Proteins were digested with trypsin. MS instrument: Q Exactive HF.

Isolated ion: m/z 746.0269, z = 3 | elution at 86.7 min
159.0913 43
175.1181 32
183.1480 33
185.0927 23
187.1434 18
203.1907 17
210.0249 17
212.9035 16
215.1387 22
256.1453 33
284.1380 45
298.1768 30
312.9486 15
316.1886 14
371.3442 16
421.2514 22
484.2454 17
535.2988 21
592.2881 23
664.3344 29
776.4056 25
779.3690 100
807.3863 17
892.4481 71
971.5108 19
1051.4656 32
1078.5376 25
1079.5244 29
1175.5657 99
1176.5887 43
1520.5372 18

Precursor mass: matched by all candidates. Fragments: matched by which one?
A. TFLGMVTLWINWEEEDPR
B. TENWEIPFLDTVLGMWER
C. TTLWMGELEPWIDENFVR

C - TTLWMGELEPWIDENFVR.

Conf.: 99%
Interpreted peaks:
  159.0913 W immonium
  175.1181 y1
  185.0927 b2-H2O
  187.1434 int(TL-CO)
  215.1387 int(TL)
  256.1453 int(PW-CO)
  284.1380 int(PW)
  298.1768 b3-H2O
  316.1886 b3
  421.2514 y3
  535.2988 y4
  664.3344 y5
  779.3690 y6
  892.4481 y7
  1078.5376 y8
  1175.5657 y9